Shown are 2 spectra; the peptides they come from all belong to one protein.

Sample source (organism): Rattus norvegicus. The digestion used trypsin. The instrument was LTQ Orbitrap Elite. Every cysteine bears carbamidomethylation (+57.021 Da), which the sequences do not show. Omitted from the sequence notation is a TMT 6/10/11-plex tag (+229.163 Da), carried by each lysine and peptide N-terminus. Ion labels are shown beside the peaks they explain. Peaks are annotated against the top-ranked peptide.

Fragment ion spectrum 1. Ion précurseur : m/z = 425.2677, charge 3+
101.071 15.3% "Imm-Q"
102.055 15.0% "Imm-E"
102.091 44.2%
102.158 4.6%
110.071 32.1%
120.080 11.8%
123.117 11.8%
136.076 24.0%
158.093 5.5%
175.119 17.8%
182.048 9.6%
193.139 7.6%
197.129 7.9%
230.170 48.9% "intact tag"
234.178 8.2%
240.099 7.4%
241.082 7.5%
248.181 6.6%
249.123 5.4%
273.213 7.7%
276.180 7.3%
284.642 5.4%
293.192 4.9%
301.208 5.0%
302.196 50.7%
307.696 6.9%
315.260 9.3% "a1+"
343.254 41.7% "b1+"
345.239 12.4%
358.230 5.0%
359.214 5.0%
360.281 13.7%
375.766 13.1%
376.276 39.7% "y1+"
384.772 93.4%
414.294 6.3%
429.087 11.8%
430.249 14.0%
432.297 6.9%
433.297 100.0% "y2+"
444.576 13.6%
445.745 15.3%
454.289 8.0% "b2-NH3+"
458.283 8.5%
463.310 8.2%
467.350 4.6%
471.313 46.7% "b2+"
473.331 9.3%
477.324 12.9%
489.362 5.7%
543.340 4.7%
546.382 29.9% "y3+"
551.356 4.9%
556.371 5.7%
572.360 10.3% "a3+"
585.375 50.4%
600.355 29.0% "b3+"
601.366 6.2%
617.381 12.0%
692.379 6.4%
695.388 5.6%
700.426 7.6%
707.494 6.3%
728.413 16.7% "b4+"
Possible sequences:
1) LQEQLGK - 0.98

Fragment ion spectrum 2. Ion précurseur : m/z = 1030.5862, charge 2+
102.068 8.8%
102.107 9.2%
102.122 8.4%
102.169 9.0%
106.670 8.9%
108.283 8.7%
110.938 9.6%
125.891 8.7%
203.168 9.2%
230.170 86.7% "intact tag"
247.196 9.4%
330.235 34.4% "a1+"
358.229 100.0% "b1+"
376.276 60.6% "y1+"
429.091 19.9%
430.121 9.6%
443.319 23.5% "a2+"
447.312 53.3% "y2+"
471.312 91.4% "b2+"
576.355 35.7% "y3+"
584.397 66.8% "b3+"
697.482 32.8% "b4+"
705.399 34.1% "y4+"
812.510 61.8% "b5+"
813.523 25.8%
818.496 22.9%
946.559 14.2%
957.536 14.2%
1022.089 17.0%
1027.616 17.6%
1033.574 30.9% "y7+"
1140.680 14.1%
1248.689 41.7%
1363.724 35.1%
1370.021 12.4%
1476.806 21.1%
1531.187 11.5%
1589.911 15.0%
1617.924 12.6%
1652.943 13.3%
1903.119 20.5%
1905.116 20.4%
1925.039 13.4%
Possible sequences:
1) QLLLDSQSQLEEAK - 0.99

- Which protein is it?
  Ribosome-binding protein 1 (Rrbp1, F1M853).

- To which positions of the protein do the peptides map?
  QLLLDSQSQLEEAK (1275-1288), LQEQLGK (1434-1440).

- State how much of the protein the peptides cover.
  The covered part amounts to 21 of 1453 residues (1%).